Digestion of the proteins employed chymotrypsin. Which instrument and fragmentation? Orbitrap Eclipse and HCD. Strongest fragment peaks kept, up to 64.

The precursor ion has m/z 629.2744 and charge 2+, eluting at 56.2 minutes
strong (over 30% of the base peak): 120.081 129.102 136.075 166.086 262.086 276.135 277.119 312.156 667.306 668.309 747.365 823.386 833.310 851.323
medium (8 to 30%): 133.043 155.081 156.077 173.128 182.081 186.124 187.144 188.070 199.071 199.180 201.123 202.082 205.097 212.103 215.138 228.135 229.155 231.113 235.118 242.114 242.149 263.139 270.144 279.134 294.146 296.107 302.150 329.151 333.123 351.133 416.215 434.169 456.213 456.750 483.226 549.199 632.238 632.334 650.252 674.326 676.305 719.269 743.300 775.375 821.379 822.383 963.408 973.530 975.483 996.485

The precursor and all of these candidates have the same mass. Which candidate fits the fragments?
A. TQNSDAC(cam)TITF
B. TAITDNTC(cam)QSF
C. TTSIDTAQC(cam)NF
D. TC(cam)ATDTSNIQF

D: TC(cam)ATDTSNIQF.

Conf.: very high
Identified fragments: 120.081 imm F, 133.043 imm C(cam), 166.086 y1, 262.086 b2, 276.135 y2-H2O, 277.119 y2-NH3, 294.146 y2, 333.123 b3, 416.215 int TSNI, 434.169 b4, 549.199 b5, 632.238 b6-H2O, 650.252 b6, 719.269 b7-H2O, 833.310 b8-H2O, 851.323 b8